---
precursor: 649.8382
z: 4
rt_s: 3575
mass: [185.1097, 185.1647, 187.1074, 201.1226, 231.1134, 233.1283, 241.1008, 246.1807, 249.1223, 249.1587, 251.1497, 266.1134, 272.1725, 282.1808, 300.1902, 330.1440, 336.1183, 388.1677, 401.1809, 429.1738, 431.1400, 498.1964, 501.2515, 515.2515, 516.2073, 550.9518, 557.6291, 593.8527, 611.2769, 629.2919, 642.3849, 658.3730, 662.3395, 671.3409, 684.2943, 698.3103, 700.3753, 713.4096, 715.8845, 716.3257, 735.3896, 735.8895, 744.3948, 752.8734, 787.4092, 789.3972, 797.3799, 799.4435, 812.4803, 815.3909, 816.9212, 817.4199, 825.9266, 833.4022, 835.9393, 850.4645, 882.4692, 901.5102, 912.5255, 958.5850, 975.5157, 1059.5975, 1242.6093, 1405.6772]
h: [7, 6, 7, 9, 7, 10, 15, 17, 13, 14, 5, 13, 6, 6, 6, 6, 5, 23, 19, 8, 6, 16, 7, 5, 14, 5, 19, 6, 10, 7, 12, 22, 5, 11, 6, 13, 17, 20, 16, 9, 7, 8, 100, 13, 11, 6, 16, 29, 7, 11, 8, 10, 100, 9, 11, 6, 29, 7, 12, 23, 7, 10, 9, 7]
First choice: EGPYSISVLYGDEEVPRSPFKVK
Estimated confidence: 90%
PTMs: none
Monoisotopic mass: 2595.3221 Da
Precursor error: +0.6 ppm
Bond coverage: 10 of 22
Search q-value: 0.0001
Protein's organism: Homo sapiens
Observed mass: 2595.324 Da
Fragment ions: internal-SV (187.1074), internal-SI (201.1226), y2 (246.1807), b3-18 (266.1134), internal-ISV-18 (282.1808), internal-ISV (300.1902), internal-YGD (336.1183), b4-18 (429.1738), internal-GDEE (431.1400), b5-18 (516.2073), y14^3+ (550.9518), y10^2+ (593.8527), b6-18 (629.2919), y11^2+ (658.3730), internal-PRSPFK (713.4096), y12^2+ (715.8845), b7-18 (716.3257), y13-18^2+ (735.3896), y13-17^2+ (735.8895), y13^2+ (744.3948), b8-18 (815.3909), y14-18^2+ (816.9212), b22^3+ (817.4199), y14^2+ (825.9266), b8 (833.4022), y15^2+ (882.4692), y8 (958.5850), y17^2+ (975.5157)

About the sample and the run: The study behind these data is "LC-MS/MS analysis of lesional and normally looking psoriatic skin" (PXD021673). The analysed material came from Homo sapiens. Sample details: material: healthy skin; clinical group: healthy volunteer. Proteolysis: trypsin. These are HCD spectra acquired on Q Exactive.